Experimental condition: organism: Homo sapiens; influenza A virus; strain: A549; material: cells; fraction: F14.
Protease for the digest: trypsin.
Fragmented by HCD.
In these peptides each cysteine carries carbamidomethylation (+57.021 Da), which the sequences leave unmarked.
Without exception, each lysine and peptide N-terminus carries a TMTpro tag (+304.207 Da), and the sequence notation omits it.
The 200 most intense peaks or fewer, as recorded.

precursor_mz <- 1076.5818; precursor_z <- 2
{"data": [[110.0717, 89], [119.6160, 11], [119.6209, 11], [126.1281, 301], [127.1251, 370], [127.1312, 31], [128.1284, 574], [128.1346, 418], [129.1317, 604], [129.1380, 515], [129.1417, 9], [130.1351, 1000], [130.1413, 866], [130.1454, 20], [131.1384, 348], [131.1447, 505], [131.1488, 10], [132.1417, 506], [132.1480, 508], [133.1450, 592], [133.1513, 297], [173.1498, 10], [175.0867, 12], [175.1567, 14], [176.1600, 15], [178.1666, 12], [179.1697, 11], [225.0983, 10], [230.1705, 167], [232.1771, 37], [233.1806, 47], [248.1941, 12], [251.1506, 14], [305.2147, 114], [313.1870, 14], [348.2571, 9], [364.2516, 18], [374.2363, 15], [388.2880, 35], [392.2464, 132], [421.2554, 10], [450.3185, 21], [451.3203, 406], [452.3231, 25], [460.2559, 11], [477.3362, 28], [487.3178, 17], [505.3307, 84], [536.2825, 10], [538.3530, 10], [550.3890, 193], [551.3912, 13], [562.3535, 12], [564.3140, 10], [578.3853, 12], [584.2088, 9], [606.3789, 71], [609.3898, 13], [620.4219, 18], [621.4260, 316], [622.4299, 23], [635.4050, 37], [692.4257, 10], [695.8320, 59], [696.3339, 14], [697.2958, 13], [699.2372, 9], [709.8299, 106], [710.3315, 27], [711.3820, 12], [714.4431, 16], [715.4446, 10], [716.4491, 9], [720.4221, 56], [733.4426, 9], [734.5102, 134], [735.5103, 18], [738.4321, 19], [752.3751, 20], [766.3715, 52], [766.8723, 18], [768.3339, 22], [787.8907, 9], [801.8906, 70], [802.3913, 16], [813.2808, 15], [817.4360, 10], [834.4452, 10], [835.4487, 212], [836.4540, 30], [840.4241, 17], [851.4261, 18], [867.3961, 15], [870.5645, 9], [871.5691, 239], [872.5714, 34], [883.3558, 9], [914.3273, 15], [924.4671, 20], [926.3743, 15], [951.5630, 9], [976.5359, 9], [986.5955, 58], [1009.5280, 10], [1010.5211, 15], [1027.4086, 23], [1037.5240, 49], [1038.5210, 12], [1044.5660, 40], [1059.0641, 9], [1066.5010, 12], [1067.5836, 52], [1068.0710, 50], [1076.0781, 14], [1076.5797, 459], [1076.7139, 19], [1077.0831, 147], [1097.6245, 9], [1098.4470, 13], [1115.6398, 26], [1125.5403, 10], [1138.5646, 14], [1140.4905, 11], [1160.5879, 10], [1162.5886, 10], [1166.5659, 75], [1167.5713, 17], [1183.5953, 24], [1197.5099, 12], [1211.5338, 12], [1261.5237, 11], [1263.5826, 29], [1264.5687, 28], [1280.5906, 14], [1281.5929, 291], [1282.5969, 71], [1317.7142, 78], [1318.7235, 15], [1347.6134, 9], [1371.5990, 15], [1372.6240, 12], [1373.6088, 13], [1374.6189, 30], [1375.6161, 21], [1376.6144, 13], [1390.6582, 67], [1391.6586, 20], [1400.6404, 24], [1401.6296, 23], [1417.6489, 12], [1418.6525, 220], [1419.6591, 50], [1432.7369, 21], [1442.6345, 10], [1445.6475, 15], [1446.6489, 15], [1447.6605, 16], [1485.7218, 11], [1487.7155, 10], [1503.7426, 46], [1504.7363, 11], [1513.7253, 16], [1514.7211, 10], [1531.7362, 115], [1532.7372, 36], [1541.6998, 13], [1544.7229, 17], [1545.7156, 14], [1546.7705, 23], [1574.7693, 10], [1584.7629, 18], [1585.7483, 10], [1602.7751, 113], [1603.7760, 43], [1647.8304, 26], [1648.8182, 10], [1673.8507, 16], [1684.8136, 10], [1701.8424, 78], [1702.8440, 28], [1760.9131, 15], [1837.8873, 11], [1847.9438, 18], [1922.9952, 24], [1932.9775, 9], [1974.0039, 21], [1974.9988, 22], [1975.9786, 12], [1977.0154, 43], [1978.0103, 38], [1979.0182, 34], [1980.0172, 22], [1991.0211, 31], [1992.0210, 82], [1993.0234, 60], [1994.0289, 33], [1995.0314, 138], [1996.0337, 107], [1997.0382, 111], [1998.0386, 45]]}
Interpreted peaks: 130.1351 reporter ion | 130.1413 reporter ion | 129.1317 reporter ion | 133.1450 reporter ion | 128.1284 reporter ion | 129.1380 reporter ion | 132.1480 reporter ion | 132.1417 reporter ion | 131.1447 reporter ion | 1076.5797 precursor^2 | 128.1346 reporter ion | 451.3203 y1 | 127.1251 reporter ion | 131.1384 reporter ion | 621.4260 y3 | 126.1281 reporter ion | 133.1513 reporter ion | 1281.5929 b8 | 871.5691 y5 | 1418.6525 b9 | 835.4487 b5 | 550.3890 y2 | 1077.0831 precursor^2 isotope | 734.5102 y4 | 392.2464 b1 | 1531.7362 b10 | 305.2147 whole tag | 1602.7751 b11 | 709.8299 b9^2 | 110.0717 H immonium | 505.3307 b2 | 1317.7142 y8 | 1701.8424 b12 | 1166.5659 b7 | 606.3789 b3 | 1282.5969 b8 isotope | 801.8906 b11^2 | 1390.6582 a9 | 986.5955 y6 | 720.4221 b4 | 766.3715 b10^2 | 1067.5836 precursor-H2O^2 | 1068.0710 precursor-NH3^2 | 1419.6591 b9 isotope | 1037.5240 b6 | 1503.7426 a10 | 1603.7760 b11 isotope | 1532.7372 b10 isotope | 872.5714 y5 isotope | 127.1312 reporter ion | 836.4540 b5 isotope | 1263.5826 b8-H2O | 1264.5687 b8-NH3 | 477.3362 a2 | 1702.8440 b12 isotope | 710.3315 b9^2 isotope | 1647.8304 y11 | 1115.6398 y7 | 452.3231 y1 isotope | 1400.6404 b9-H2O | 1546.7705 y10 | 622.4299 y3 isotope | 1432.7369 y9 | 1391.6586 a9 isotope | 130.1454 reporter ion | 1584.7629 b11-H2O | 735.5103 y4 isotope | 851.4261 b12^2 | 766.8723 b10^2 isotope | 364.2516 a1 | 487.3178 b2-H2O | 1167.5713 b7 isotope | 1513.7253 b10-H2O | 1673.8507 a12 | 802.3913 b11^2 isotope | 1760.9131 y12 | 1318.7235 y8 isotope | 1138.5646 a7 | 251.1506 int(HL) | 551.3912 y2 isotope | 578.3853 a3 | 1038.5210 b6 isotope | 1504.7363 a10 isotope | 1009.5280 a6 | 1514.7211 b10-H2O isotope | 131.1488 reporter ion | 421.2554 int(HLAV) | 1574.7693 a11 | 1684.8136 b12-NH3 | 817.4360 b5-H2O | 692.4257 a4 | 584.2088 int(W[Oxidation]EDH) | 129.1417 reporter ion | 1097.6245 y7-H2O
Best hit: SLTNDW[Oxidation]EDHLAVK (confidence 90%)
Molecular formula: C83[13C]14H152N20[15N]4O30
Monoisotopic mass: 2151.1457 Da
Precursor error: +1.5 ppm
Explained intensity: 84%
Bond coverage: 12 of 12
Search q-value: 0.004
Measured neutral mass: 2151.149 Da